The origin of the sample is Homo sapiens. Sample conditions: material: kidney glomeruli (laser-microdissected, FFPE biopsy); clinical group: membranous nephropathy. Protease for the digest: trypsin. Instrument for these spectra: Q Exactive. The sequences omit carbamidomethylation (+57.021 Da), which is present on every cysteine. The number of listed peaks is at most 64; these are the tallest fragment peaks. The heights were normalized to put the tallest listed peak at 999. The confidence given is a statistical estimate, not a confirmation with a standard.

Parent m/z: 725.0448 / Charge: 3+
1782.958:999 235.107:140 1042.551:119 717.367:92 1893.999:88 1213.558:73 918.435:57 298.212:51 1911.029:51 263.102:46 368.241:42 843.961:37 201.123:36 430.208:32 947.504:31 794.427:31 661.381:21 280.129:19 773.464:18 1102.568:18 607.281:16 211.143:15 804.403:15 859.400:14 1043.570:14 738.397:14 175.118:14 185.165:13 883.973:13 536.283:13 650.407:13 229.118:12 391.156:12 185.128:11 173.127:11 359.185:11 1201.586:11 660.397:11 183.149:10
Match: no peptide assigned
Measured neutral mass: 2172.113 Da